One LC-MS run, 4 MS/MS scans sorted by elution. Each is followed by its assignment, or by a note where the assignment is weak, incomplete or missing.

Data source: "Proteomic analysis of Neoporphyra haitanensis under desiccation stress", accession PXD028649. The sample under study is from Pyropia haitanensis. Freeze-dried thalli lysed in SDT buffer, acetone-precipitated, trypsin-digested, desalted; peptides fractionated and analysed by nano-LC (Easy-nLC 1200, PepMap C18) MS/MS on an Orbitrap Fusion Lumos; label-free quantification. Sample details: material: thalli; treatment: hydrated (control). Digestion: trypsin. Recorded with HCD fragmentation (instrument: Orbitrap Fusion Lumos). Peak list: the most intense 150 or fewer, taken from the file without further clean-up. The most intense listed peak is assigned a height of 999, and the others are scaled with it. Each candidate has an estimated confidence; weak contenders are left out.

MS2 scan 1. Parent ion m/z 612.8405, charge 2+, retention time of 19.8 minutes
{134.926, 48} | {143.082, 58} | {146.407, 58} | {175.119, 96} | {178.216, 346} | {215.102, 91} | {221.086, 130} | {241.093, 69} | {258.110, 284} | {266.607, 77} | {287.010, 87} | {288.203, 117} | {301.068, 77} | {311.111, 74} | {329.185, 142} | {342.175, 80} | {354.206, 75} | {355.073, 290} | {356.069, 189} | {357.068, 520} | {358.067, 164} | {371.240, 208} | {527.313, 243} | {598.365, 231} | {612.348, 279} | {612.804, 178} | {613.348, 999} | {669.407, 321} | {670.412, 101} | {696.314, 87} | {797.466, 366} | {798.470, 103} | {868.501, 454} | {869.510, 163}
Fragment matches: 868.501 y9 | 797.466 y8 | 669.407 y7 | 258.110 b3 | 598.365 y6 | 371.240 y3 | 869.510 y9 13C | 798.470 y8 13C | 670.412 y7 13C | 175.119 y1 | 215.102 int DV | 342.175 int AQAA | 143.082 b2
Interpretation: AADVAQAAGVPVR (very strong)

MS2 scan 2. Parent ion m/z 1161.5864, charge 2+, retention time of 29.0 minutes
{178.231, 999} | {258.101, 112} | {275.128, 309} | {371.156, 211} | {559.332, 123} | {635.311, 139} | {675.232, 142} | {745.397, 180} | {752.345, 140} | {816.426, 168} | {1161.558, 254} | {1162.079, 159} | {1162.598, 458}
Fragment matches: 275.128 b2 | 371.156 b3-H2O | 745.397 y8 | 816.426 y9 | 752.345 b6
Interpretation: HHNTYVTNVNNVLAGENGGALK (weak)

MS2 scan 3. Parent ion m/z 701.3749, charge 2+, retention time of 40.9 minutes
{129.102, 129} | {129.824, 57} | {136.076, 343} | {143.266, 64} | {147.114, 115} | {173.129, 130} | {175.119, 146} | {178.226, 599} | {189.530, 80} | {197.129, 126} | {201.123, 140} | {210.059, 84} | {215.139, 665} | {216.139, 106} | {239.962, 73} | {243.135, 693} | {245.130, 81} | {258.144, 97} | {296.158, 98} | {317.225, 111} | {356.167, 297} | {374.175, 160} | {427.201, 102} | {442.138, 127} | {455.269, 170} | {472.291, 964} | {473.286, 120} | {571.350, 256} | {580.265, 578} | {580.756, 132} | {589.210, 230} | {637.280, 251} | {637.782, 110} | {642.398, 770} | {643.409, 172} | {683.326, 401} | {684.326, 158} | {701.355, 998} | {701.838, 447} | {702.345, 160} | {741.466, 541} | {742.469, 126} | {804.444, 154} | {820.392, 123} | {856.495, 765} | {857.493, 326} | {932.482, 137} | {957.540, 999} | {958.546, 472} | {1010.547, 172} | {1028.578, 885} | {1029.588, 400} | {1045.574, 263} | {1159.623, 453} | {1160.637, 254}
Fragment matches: 957.540 y9 | 472.291 y4 | 1028.578 y10 | 642.398 y6 | 856.495 y8 | 243.135 b2 | 215.139 a2 | 741.466 y7 | 958.546 y9 13C | 1159.623 y11 | 1029.588 y10 13C | 857.493 y8 13C | 356.167 b3-H2O | 571.350 y5 | 455.269 y4-NH3 | 374.175 b3 | 175.119 y1 | 201.123 int LS | 173.129 int LS-CO | 742.469 y7 13C | 197.129 int VP | 427.201 b4-H2O | 245.130 y2-NH3
Interpretation: ELMATDVAVPLSR (very strong)

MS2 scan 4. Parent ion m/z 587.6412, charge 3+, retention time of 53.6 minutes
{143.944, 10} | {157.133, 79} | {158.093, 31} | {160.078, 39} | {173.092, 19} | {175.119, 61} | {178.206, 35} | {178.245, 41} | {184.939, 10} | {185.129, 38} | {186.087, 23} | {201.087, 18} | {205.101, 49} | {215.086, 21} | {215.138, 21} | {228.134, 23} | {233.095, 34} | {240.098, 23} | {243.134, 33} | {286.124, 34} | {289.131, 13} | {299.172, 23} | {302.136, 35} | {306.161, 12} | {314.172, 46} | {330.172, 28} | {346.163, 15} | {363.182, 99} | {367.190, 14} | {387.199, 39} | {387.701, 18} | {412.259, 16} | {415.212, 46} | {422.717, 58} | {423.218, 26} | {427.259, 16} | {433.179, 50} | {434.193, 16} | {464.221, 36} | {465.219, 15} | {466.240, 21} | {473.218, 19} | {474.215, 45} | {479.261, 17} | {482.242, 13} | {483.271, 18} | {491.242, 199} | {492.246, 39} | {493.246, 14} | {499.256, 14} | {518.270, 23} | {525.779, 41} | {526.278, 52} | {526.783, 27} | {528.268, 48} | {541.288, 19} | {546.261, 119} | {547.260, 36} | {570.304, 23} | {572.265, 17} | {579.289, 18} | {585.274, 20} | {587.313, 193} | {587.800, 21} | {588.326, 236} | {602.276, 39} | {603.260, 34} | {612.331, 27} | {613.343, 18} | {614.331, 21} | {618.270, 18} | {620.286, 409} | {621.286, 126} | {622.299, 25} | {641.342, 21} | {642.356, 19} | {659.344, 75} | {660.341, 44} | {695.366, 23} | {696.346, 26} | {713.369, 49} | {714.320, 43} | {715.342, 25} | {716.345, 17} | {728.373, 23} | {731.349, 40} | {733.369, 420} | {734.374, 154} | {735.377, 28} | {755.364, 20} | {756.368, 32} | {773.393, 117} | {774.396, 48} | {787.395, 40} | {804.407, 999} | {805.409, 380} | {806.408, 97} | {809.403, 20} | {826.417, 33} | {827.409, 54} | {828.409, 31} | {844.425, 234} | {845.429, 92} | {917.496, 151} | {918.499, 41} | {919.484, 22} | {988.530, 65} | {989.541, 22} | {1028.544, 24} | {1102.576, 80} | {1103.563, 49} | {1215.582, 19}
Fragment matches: 804.407 y7 | 733.369 y6 | 620.286 y5 | 805.409 y7 13C | 844.425 b8 | 491.242 y4 | 734.374 y6 13C | 917.496 y8 | 621.286 y5 13C | 546.261 b5 | 773.393 b7 | 363.182 y3 | 806.408 y7 13C2 | 845.429 b8 13C | 1102.576 y10 | 157.133 int AI-CO | 659.344 b6 | 988.530 y9 | 175.119 y1 | 827.409 b8-NH3 | 433.179 b4 | 205.101 a2 | 774.396 b7 13C | 314.172 int AEL | 474.215 y4-NH3 | 660.341 b6 13C | 918.499 y8 13C | 787.395 y7-NH3 | 602.276 y5-H2O | 492.246 y4 13C | 185.129 int AI | 547.260 b5 13C | 302.136 y5-NH3^2 | 286.124 b3-H2O | 603.260 y5-NH3 | 233.095 b2 | 243.134 int EL | 826.417 b8-H2O | 756.368 b7-NH3 | 828.409 b8-NH3 13C | 158.093 y1-NH3 | 735.377 y6 13C2 | 1028.544 b10 | 518.270 a5 | 186.087 int NA | 228.134 int IN | 299.172 int INA | 989.541 y9 13C | 641.342 b6-H2O | 215.138 int EL-CO | 215.086 b2-H2O | 755.364 b7-H2O | 173.092 int TA | 201.087 int AE | 412.259 int LINA | 427.259 int AELI | 493.246 y4 13C2 | 367.190 y6^2 | 289.131 y2-NH3 | 306.161 y2
Interpretation: MTAELINAIAIEQGMR (very strong)